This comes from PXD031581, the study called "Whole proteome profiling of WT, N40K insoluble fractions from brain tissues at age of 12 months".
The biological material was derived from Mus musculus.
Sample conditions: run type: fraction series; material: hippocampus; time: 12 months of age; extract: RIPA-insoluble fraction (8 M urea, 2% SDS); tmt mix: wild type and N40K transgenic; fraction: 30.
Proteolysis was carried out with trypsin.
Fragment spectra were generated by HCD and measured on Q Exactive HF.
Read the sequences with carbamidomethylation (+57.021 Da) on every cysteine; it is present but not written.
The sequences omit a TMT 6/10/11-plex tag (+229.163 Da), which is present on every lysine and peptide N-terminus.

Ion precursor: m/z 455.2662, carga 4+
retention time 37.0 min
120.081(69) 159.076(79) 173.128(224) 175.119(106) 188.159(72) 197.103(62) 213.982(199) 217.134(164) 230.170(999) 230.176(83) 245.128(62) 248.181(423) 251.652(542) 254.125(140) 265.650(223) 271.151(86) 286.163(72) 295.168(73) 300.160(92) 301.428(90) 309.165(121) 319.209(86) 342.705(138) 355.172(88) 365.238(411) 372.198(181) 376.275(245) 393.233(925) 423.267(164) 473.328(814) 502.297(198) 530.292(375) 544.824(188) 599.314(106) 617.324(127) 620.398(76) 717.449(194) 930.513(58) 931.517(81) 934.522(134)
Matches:
1. YHSLTGGRPFPK, 99%
Elemental formula: C79[13C]8H134N20[15N]2O20
Mass error: +0.2 ppm
Intensity explained: 67%
Backbone bonds with an ion: 8 of 11
From protein: Pleckstrin homology-like domain family B member 1 (Phldb1, Q6PDH0)
Organism: Mus musculus
Precursor neutral mass: 1817.036 Da
Residues whose order the peaks leave open: T5-R8
Identified fragments:
376.28 → y1
473.33 → y2
620.40 → y3
717.45 → y4
544.82 → y8^2
393.23 → b1
530.29 → b2
265.65 → b2^2
617.32 → b3
309.17 → b3^2
599.31 → b3-H2O
300.16 → b3-H2O^2
365.24 → a1
502.30 → a2
159.08 → int. TG
217.13 → int. PF-CO
245.13 → int. PF
271.15 → int. GGR
372.20 → int. TGGR
120.08 → immonium F
230.17 → whole tag